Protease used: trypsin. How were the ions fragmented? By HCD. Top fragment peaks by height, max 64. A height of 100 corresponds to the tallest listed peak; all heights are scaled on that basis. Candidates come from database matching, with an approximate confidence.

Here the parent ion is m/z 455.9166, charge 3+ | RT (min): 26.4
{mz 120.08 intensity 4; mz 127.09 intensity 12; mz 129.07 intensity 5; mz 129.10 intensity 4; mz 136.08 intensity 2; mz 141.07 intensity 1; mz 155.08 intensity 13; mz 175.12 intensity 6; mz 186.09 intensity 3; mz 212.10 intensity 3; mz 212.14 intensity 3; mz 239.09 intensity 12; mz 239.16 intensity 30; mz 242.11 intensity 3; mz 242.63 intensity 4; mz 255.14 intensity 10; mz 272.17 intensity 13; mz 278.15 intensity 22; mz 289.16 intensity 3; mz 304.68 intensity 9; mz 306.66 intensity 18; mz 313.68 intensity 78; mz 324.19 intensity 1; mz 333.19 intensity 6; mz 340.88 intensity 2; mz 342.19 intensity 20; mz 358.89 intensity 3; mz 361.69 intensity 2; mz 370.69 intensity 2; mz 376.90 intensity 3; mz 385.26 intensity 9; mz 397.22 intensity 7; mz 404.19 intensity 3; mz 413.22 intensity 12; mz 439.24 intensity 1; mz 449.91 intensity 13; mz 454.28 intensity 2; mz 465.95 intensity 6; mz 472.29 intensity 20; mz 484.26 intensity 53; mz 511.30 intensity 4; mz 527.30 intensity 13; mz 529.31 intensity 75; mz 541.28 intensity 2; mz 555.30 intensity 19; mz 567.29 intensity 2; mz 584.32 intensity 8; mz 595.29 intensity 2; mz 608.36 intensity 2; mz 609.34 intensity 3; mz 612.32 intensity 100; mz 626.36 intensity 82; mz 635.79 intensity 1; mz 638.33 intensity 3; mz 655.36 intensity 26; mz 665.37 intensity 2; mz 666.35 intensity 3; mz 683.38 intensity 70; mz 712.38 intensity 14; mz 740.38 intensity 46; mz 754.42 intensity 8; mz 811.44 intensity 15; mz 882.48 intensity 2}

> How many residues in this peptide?
The peptide has 16 residues.

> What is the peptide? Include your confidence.
RGAGAAAGAGPGSLPR
Confidence in the match: almost certain
Not ruled out: none found

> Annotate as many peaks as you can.
b8 at 612.32, y6 at 626.36, y6^2 at 313.68, y5 at 529.31, y7 at 683.38, b6 at 484.26, b10 at 740.38, b7^2 at 278.15, y4 at 472.29, b7 at 555.30, b8^2 at 306.66, y9 at 811.44, a10 at 712.38, a7 at 527.30, int. GP at 155.08, precursor-H2O^3 at 449.91, y2 at 272.17, int. GP-CO at 127.09, b5 at 413.22, y2-NH3 at 255.14, y3 at 385.26, y6-H2O^2 at 304.68, a8 at 584.32, y8 at 754.42, y9-H2O^2 at 397.22, y7-H2O^2 at 333.19, y1 at 175.12, int. GA at 129.07, y5-H2O at 511.30, b6^2 at 242.63, int. GPG at 212.10, int. GAG at 186.09, y7-NH3 at 666.35, y6-NH3 at 609.34, int. PGS at 242.11, b10^2 at 370.69, y7-H2O at 665.37, y10 at 882.48, b8-NH3 at 595.29, b10-H2O^2 at 361.69, y4-H2O at 454.28

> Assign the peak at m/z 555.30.
m/z 555.30 = b7; the first 7 residues (RGAGAAA), charge 1+.

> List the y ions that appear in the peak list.
y1, y2, y3, y4, y5, y6, y7, y8, y9 and y10.

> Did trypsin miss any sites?
missed=1; after R1.

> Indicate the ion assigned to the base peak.
m/z 612.32 is due to b8, that is, the first 8 residues (RGAGAAAG), charge 1+.